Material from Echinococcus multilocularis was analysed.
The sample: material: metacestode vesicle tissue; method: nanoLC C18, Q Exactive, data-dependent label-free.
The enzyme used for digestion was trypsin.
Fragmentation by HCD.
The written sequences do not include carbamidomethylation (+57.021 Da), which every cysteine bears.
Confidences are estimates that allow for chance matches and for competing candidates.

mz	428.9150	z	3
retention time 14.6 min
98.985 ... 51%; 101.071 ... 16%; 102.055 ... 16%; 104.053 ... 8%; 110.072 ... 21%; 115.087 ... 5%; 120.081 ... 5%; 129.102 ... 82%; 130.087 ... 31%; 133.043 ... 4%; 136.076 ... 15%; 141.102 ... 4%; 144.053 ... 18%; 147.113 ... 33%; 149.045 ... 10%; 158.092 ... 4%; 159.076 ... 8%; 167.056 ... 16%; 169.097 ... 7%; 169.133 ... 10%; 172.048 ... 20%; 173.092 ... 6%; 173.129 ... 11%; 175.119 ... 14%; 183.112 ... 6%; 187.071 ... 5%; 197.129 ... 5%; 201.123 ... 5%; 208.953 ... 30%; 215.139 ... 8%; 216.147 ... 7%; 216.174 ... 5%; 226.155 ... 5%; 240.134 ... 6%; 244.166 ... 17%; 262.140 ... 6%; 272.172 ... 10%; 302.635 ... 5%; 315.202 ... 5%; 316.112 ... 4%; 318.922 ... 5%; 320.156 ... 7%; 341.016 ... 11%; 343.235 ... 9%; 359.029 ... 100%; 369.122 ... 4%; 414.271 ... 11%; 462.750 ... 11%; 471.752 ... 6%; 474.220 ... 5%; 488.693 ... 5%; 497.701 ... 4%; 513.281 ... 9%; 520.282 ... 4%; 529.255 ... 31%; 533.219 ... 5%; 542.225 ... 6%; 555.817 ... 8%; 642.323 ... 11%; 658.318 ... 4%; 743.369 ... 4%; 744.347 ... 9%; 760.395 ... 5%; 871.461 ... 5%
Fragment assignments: 102.06 E immonium; 129.10 y1-H2O+; 130.09 y1-NH3+; 147.11 y1+; 343.24 y3+; 414.27 y4+; 462.75 b8-H2O++; 471.75 b8++; 513.28 b4+; 520.28 b9++; 642.32 b5+; 743.37 b6+; 871.46 b7+
Call: NRLEETKAPVK, probability 0.99
Formula: C55H97N17O18
Calculated mass: 1283.7197 Da
Error: +2.7 ppm
Explained intensity: 28%
Bond coverage: 7 of 10
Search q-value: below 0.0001
From protein: PUR alpha beta gamma DNA RNA binding (EmuJ_000441200, A0A068Y4R0)
Residues: 364-374
Protein's organism: Echinococcus multilocularis
Neutral mass: 1283.723 Da
Order not fixed by the main ion series: N1-E4